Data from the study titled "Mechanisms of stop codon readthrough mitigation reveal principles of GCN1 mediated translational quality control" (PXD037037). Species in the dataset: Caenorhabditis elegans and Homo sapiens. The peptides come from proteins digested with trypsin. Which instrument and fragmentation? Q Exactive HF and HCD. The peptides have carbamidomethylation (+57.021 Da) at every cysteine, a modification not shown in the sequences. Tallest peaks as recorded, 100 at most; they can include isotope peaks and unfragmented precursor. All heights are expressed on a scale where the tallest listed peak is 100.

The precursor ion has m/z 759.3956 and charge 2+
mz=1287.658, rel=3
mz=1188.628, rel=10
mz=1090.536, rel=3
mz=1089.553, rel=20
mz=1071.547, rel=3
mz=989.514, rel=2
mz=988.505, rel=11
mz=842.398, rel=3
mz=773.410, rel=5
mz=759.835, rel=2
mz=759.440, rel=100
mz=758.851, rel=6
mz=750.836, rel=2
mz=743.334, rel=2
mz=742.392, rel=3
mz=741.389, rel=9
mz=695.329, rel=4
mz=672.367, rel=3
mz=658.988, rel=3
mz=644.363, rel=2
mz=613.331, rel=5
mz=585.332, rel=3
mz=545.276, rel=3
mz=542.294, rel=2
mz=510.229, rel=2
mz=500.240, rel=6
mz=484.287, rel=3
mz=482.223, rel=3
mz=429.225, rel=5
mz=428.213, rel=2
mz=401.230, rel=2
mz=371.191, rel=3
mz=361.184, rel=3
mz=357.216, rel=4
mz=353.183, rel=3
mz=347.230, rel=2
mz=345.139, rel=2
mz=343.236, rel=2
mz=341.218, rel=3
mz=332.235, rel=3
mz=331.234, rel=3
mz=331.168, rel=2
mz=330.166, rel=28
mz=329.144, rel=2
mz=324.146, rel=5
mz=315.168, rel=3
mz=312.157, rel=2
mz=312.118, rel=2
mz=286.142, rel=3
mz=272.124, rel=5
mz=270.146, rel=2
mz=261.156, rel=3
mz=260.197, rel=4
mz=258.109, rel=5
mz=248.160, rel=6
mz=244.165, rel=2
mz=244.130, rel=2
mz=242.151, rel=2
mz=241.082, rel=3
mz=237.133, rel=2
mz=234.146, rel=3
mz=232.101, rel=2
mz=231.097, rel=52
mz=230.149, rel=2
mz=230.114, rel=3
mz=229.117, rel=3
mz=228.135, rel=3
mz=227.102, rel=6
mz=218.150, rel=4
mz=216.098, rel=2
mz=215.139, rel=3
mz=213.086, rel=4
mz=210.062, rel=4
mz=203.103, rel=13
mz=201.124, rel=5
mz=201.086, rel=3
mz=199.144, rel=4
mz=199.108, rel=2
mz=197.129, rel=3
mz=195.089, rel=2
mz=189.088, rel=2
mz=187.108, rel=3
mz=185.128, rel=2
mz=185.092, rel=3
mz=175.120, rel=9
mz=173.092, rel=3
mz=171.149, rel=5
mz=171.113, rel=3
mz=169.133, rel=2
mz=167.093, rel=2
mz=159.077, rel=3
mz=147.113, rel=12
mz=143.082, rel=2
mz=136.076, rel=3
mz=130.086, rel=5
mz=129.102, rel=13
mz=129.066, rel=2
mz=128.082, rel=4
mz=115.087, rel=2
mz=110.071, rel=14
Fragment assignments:
147.113: y1
248.160: y2
347.230: y3
484.287: y4
585.332: y5
672.367: y6
773.410: y7
988.505: y9
1089.553: y10
545.276: y10^2+
1188.628: y11
231.097: b2
330.166: b3
129.102: y1-18
130.086: y1-17
230.149: y2-18
1071.547: y10-18
213.086: b2-18
312.157: b3-18
203.103: a2
171.149: int(VV-28)
189.088: int(TS)
199.144: int(VV)
201.124: int(VT)
216.098: int(SQ)
229.117: int(EV)
230.114: int(QT)
237.133: int(HV)
110.071: imm. H
232.101: b2 isotope
331.168: b3 isotope
989.514: y9 isotope
Proposed peptides: {"TEVVTSQTSTHVTK": 0.99}
Theoretical neutral mass: 1516.7733 Da | Mass error: +2.2 ppm | Bond coverage: 11 of 13 | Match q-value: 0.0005 | From protein: Transmembrane cell adhesion receptor mua-3 (mua-3, P34576) | Position in protein: 3753-3766